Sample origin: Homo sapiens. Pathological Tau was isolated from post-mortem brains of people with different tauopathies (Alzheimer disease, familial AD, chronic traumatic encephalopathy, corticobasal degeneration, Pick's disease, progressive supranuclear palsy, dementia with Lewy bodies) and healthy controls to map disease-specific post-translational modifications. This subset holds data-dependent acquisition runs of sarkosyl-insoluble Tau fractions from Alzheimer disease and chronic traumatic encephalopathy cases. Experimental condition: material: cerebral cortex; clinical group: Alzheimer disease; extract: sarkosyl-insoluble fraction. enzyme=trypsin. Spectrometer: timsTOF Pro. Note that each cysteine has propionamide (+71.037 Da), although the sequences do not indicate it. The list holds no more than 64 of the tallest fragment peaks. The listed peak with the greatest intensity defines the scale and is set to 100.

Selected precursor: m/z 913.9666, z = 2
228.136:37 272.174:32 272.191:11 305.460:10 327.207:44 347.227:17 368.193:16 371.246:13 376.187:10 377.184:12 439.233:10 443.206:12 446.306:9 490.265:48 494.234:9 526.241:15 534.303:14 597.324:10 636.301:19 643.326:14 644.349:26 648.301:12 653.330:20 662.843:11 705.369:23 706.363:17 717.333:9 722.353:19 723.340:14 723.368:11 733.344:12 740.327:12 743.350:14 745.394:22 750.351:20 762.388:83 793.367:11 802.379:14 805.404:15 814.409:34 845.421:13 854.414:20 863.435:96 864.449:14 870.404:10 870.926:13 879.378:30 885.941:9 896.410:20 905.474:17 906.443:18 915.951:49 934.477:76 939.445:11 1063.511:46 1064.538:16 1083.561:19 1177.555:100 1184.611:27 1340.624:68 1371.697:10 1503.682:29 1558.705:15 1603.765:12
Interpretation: INVYYN[Ammonia-loss]EATGGKYVPR (45%)
Neutral mass: 1825.919 Da
Marked peaks:
m/z 228.136: b_2+
m/z 272.174: y_2+
m/z 327.207: b_3+
m/z 371.246: y_3+
m/z 490.265: b_4+
m/z 534.303: y_4+
m/z 636.301: b_5-NH3+
m/z 653.330: b_5+
m/z 722.353: a_6+
m/z 750.351: b_6+
m/z 879.378: b_7+